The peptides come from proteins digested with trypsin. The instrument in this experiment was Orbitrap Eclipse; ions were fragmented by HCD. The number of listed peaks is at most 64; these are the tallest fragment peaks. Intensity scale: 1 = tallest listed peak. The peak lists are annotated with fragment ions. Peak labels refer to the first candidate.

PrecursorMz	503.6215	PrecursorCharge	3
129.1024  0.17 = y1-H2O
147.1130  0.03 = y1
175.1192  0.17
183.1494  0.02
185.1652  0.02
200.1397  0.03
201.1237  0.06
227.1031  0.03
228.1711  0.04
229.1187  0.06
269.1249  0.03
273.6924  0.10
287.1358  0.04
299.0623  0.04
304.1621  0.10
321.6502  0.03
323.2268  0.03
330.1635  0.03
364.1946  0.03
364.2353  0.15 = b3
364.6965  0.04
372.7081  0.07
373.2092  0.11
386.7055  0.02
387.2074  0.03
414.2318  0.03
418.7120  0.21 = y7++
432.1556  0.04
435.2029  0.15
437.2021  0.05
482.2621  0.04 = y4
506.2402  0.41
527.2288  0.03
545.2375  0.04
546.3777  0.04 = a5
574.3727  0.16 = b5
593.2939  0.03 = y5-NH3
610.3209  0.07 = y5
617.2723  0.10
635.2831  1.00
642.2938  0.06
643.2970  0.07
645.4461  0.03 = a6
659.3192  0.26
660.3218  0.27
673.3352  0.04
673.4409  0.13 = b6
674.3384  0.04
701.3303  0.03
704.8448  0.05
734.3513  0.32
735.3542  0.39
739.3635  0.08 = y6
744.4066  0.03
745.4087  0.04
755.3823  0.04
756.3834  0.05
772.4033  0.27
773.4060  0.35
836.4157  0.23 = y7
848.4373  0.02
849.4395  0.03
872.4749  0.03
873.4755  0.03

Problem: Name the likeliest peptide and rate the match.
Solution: LLHPIVPEQSTFK
Probability correct: 0.99
Probable second peptide in the scan: VKEGMNIVEAMER [z=3] - 175.1192 y1, 228.1711 b2, 304.1621 y2, 435.2029 y3, 506.2402 y4, 635.2831 y5, 659.3192 b6, 734.3513 y6, 772.4033 b7